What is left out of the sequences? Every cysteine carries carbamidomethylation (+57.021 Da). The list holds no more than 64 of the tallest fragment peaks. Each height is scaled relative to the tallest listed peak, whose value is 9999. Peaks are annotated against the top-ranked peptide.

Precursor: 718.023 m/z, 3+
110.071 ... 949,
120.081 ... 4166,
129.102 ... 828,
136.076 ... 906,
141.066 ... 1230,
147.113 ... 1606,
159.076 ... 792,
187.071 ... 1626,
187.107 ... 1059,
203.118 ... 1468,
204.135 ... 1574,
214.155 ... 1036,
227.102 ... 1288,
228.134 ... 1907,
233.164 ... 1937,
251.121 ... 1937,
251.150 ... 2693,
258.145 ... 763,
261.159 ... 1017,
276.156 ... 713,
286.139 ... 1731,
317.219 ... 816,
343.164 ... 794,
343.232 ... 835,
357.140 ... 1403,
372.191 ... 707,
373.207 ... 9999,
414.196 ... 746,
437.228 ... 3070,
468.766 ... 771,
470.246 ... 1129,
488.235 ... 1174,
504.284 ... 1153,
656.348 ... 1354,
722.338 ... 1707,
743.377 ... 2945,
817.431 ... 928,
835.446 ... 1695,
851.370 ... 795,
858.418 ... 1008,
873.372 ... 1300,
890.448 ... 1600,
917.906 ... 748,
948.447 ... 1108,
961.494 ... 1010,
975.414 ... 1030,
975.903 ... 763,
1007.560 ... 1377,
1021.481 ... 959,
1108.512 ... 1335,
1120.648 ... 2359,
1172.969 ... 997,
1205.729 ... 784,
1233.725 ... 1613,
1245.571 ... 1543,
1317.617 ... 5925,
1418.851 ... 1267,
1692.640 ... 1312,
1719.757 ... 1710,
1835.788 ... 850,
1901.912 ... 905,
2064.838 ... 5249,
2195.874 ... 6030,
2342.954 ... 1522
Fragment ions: 470.25 y4 | 656.35 y6 +SV | 743.38 y7 +S | 372.19 y7 2+ | 890.45 y8 +F | 1317.62 y13 | 858.42 y17 2+ | 1901.91 y18 +W | 251.15 b2 +LH | 437.23 b3 +W | 835.45 b7 | 276.16 y5-H2O 2+ | 817.43 b7-H2O | 258.15 internal VGT | 357.14 internal PSGD | 110.07 Imm-H | 120.08 Imm-F
Best hit: LHWPTSLPSGDAFSSVGTHR
Probability: 0.90
Runners-up: none close
Elemental formula: C96H142N28O29
Theoretical neutral mass: 2151.0498 Da
Explained intensity: 30%
Backbone bonds with an ion: 7 of 19
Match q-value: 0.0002
Precursor neutral mass: 2151.047 Da
Order taken from the database: L1-H2, P4-L7, P8-A12, S15-V16, G17-R20
Further peaks fit a co-eluting peptide: ADVQLFMDDDSYSHHSGLEYADPEK [z=4] - 147.11 y1 | 187.07 b2 | 286.14 b3 | 373.21 y3 | 414.20 b4 | 488.24 y4 | 722.34 y6 | 1021.48 y9 | 1108.51 y10 | 1245.57 y11 | 1719.76 y15 | 2064.84 y18 | 2195.87 y19 | 2342.95 y20

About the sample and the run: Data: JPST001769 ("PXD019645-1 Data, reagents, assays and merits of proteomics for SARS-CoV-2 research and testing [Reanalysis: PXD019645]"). Enzyme used for proteolysis: trypsin. Analysis was carried out on Orbitrap Fusion Lumos.